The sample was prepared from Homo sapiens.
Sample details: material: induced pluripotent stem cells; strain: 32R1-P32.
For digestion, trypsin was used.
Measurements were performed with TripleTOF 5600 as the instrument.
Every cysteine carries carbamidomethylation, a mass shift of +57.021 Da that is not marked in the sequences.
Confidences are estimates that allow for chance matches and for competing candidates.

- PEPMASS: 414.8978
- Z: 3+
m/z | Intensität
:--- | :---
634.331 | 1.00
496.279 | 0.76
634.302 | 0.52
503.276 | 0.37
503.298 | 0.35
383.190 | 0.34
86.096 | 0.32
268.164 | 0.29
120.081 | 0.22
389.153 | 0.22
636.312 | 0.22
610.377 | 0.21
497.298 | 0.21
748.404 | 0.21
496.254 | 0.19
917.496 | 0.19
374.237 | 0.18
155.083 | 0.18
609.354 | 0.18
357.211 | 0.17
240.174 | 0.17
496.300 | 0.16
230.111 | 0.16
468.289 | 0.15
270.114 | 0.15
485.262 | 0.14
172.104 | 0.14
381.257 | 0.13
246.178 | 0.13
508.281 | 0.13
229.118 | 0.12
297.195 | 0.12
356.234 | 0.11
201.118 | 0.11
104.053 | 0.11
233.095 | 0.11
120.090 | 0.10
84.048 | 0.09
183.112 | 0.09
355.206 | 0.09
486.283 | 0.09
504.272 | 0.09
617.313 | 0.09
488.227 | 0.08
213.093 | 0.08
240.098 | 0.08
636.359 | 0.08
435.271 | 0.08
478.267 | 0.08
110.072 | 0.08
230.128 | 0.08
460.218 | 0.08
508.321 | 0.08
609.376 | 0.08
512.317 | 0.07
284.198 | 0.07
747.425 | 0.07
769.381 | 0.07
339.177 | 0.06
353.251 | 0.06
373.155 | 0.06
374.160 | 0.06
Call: LDPGLIMEQVK
Confidence in the match: 0.99
PTMs: none | Elemental formula: C55H95N13O17S | Calculated monoisotopic mass: 1241.6690 Da | Error: +2.1 ppm | Bond coverage: 8 of 10 | Neutral mass: 1241.672 Da
Fragment annotation:
86.096 → immonium L/I
104.053 → immonium M
201.118 → a(2)
229.118 → b(2)
246.178 → y(2)
268.164 → int(PGL)
357.211 → y(3)-NH3
374.237 → y(3)
383.190 → b(4)
478.267 → b(5)-H2O
485.262 → y(4)-H2O
496.279 → b(5)
503.276 → y(4)
609.354 → b(6)
634.331 → y(5)
917.496 → y(8)